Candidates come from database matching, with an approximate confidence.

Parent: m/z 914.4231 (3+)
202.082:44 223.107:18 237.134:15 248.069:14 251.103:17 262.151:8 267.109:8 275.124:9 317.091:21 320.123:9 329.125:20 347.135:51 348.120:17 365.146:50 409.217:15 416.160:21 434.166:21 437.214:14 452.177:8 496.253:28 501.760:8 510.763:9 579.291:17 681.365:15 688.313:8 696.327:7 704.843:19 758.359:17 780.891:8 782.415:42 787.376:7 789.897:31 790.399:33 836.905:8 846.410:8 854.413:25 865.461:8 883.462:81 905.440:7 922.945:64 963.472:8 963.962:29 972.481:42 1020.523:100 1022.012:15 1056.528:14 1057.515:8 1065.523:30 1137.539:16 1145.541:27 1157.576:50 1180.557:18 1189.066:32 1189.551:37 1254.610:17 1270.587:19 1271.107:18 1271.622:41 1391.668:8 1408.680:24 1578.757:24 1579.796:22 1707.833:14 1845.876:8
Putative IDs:
1. NSYSC[Carbamidomethyl]SVVHEGLHNHHTTK[Carbamidomethyl]SFSR - 90%
Mods: carbamidomethylation on C5 and carbamidomethylation on K19
Chemical formula: C115H173N39O38S
Monoisotopic mass: 2740.2524 Da
Precursor mass error: -1.8 ppm
Backbone bonds with an ion: 19 of 22
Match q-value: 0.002
Order not fixed by the main ion series: N1-S2, G11-L12, S22-R23
Ions assigned:
202.082,b2
223.107,internal SY-CO
237.134,internal VH
248.069,internal SC[Carbamidomethyl]
251.103,internal SY
262.151,y2
267.109,internal HE
275.124,internal HH
347.135,b3-H2O
348.120,b3-NH3
365.146,b3
409.217,y3
434.166,b4-H2O
437.214,internal HEGL
452.177,b4
496.253,y4
501.760,y8-H2O(2+)
510.763,y8(2+)
579.291,y9(2+)
681.365,y5
696.327,y11-NH3(2+)
704.843,y11(2+)
780.891,y13-H2O(2+)
782.415,y6
789.897,y13(2+)
790.399,y13(2+) isotope
854.413,y14(2+)
865.461,y7-H2O
883.462,y7
922.945,y15(2+)
963.472,y16-H2O(2+)
963.962,y16-NH3(2+)
972.481,y16(2+)
1020.523,y8
1022.012,y17(2+)
1056.528,y18-H2O(2+)
1065.523,y18(2+)
1145.541,y19(2+)
1157.576,y9
1180.557,y20-NH3(2+)
1189.066,y20(2+)
1254.610,y10-NH3
1270.587,y21(2+)
1271.622,y10
1391.668,y11-NH3
1408.680,y11
1707.833,y14

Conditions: The sample analysed here came from Homo sapiens. The study aims to identify the nuclear interactome of neddylated PTEN (PTEN-Nedd8) in breast cancer cells to understand its role in tumorigenesis. Nuclear extracts of MCF-7 stable transfectants were immunoprecipitated with anti-PTEN or control antibody and analysed by mass spectrometry. Proteins were subjected to digestion with trypsin. Tandem mass spectra were obtained on Q Exactive by means of HCD fragmentation.